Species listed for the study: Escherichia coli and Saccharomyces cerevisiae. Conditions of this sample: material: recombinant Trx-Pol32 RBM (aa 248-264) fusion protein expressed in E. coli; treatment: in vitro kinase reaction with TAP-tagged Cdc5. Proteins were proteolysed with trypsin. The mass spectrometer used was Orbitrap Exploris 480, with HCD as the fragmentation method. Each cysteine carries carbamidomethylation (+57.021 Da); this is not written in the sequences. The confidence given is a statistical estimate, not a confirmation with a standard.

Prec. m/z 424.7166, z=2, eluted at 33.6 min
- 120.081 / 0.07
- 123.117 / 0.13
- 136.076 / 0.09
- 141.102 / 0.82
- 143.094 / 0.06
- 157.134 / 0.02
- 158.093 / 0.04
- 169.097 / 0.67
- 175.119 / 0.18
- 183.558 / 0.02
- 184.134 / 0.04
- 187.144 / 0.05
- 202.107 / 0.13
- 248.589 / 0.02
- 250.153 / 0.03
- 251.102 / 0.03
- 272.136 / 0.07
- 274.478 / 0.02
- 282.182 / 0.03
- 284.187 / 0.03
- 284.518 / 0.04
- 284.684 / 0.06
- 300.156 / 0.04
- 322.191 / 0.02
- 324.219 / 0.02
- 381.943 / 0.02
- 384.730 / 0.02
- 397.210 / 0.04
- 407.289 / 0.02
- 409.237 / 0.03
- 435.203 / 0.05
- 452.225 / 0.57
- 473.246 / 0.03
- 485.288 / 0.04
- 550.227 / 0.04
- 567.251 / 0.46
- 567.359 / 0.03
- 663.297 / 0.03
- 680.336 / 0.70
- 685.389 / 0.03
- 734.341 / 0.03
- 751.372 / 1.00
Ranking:
1. PAIDYNR	99%
Chemical formula: C37H57N11O12; Theoretical neutral mass: 847.4188 Da; Error: -0.2 ppm; Share of listed intensity explained: 82%; Bonds covered: 5 of 6; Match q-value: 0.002; Organism: Escherichia coli; Order taken from the database: Y5-N6
Fragment assignments: 136.076 is Imm-Y, 141.102 is a2, 158.093 is y1-NH3, 169.097 is b2, 175.119 is y1, 272.136 is y2-NH3, 282.182 is b3, 300.156 is int. AID, 397.210 is b4, 435.203 is y3-NH3, 452.225 is y3, 550.227 is y4-NH3, 567.251 is y4, 680.336 is y5, 734.341 is y6-NH3, 751.372 is y6